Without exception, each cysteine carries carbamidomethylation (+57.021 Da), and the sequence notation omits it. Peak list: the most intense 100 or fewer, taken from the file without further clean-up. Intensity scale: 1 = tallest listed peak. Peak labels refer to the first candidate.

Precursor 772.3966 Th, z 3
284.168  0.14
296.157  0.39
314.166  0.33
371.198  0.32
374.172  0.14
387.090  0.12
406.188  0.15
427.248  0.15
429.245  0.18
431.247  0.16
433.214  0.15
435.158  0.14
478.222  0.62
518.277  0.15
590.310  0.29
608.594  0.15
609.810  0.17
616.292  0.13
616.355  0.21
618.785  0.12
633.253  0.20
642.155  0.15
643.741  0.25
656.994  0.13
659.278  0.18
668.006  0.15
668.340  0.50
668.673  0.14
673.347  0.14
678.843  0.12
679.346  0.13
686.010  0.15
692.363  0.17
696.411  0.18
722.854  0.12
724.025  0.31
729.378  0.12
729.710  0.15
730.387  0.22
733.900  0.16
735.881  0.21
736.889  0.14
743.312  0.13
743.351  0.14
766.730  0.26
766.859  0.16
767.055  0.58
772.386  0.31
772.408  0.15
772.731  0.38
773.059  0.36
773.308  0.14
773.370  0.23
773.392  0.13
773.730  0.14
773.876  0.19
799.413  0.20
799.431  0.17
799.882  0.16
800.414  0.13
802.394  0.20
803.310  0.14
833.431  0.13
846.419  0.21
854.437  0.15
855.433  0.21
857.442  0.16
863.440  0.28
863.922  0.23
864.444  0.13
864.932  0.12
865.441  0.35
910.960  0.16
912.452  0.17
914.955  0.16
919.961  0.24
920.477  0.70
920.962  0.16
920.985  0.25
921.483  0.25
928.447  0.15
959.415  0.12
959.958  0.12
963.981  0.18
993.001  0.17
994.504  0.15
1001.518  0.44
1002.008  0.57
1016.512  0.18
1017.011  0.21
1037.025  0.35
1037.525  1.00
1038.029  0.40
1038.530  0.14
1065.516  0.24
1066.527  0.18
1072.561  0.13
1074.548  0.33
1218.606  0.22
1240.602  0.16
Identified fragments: [(284.168, "y2+"), (696.411, "y5+"), (1218.606, "y10+"), (609.810, "y10++"), (863.440, "y14++"), (919.961, "y15++"), (1001.518, "y16++"), (668.006, "y16+++"), (1037.025, "y17++"), (729.378, "y18+++"), (314.166, "b3+"), (590.310, "b5+"), (959.958, "b16++"), (1016.512, "b17++"), (854.437, "y14-H2O++"), (910.960, "y15-H2O++"), (993.001, "y16-NH3++"), (296.157, "b3-H2O+"), (766.730, "prec-NH3+++"), (729.710, "y18+++ isotope"), (1017.011, "b17++ isotope")]
Candidate sequences:
1) ELAYLEQLHGQHEAWLIHK, 45%
2) ELAYLEQLHGQHEAWLLHK, 45%
Observed mass: 2314.168 Da

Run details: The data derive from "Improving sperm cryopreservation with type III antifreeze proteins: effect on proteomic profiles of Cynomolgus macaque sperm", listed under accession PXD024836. Sample conditions: organism: Macaca fascicularis; material: sperm. Enzyme: trypsin. Spectra from timsTOF Pro.